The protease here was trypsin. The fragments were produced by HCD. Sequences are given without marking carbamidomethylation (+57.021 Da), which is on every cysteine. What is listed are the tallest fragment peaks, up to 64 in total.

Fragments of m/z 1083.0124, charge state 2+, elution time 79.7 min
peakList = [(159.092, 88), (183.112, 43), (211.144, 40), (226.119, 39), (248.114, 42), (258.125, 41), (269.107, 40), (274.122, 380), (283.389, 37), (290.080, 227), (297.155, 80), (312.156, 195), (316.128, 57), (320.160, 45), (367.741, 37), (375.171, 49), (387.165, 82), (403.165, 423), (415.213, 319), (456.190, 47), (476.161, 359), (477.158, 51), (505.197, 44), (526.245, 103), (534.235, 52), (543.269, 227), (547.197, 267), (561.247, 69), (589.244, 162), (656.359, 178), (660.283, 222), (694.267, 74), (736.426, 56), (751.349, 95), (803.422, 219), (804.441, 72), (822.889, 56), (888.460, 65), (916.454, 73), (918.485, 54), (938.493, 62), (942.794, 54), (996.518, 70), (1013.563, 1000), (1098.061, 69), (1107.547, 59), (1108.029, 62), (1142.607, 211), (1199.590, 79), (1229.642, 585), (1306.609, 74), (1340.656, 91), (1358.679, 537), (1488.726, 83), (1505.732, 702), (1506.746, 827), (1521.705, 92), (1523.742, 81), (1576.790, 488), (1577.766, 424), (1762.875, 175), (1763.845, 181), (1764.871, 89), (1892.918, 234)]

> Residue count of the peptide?
Peptide length = 17 residues.

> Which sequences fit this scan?
ICEWAFESEPLFLQHMK
Certainty: confident

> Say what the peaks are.
- 159.09: immonium W
- 211.14: PL internal
- 258.13: WA internal
- 269.11: HM internal
- 274.12: b2
- 290.08: CE internal
- 316.13: EW internal
- 375.17: a3
- 387.17: EWA internal
- 403.17: b3
- 415.21: y3
- 476.16: CEW internal
- 526.25: y4-NH3
- 534.24: EWAF internal
- 543.27: y4
- 547.20: CEWA internal
- 561.25: a4
- 589.24: b4
- 656.36: y5
- 660.28: b5
- 803.42: y6
- 1013.56: y8
- 1142.61: y9
- 1229.64: y10
- 1340.66: y11-H2O
- 1358.68: y11
- 1488.73: y12-NH3
- 1505.73: y12
- 1506.75: y12 13C
- 1576.79: y13
- 1762.88: y14

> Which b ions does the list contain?
b2, b3, b4 and b5.